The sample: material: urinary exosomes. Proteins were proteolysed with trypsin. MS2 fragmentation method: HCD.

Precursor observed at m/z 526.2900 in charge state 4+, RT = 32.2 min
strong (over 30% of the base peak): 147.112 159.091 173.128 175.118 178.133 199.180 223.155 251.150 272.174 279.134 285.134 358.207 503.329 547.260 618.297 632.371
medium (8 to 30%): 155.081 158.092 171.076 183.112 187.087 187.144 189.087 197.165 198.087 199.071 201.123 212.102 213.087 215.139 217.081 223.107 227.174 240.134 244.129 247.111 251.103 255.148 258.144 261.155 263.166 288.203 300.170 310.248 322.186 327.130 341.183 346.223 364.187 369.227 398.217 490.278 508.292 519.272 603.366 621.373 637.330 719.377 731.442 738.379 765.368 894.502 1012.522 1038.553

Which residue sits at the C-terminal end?
R = arginine.

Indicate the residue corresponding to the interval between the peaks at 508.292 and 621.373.
Peak-to-peak difference 113.081; matches leucine or isoleucine (L/I), residue mass 113.084.

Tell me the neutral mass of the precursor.
The expression (m/z − 1.00728) × 4 evaluates to 2101.131 Da.

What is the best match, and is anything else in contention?
HILGSIVQSEGSYVESLKR - 0.90

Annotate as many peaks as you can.
y1 (175.118) | y4 (503.329) | y5 (632.371) | y6 (731.442) | y7 (894.502) | y9 (1038.553) | b2 (251.150) | b5 (508.292) | b6 (621.373) | y1-NH3 (158.092) | b3-H2O (346.223) | b5-H2O (490.278) | a2 (223.155) | internal LGS-H2O (240.134) | internal LGS (258.144)